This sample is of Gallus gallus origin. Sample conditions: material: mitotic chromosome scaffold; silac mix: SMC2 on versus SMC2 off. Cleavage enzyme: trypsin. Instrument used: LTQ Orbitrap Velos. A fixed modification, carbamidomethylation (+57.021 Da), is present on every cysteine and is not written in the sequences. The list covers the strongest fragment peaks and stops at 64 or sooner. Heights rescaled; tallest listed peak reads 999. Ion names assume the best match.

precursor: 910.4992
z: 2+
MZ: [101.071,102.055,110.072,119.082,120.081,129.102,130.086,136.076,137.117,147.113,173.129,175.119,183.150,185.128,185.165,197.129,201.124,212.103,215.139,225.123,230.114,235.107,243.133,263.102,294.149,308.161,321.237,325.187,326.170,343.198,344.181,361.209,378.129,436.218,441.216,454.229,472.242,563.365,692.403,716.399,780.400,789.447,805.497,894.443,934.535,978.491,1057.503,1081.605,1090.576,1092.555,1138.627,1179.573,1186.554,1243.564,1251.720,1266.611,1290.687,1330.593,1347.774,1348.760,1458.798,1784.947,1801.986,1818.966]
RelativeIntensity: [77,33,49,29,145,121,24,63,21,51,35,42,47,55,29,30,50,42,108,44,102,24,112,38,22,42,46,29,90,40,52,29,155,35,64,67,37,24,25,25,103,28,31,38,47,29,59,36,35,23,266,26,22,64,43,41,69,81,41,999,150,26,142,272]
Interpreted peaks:
y(1): 185.13
y(2): 321.24
y(4): 563.37
y(5): 692.40
y(6): 805.50
y(7): 934.54
y(8): 1081.61
y(9): 1138.63
y(10): 1251.72
y(11): 1348.76
y(13) 2+: 789.45
b(2): 243.13
b(3): 344.18
b(4): 472.24
y(12)-H2O: 1458.80
b(2)-H2O: 225.12
b(3)-H2O: 326.17
b(4)-H2O: 454.23
a(1): 102.06
a(2): 215.14
int. TQ-H2O: 212.10
int. TQ: 230.11
int. LTQ-H2O: 325.19
int. LTQ: 343.20
imm(Q): 101.07
imm(F): 120.08
Putative IDs:
1. ELTQPIGFELEIEK(+8.01)R(+10.01) (prob. 99%)
Modified residues: a heavy SILAC label on K14 and a heavy SILAC label on R15
Chemical formula: C69[13C]12H132N14[15N]6O26
Monoisotopic mass: 1818.9846 Da
Error: -0.4 ppm
Explained intensity: 57%
Order not fixed by the main ion series: E1-L2, I12-E13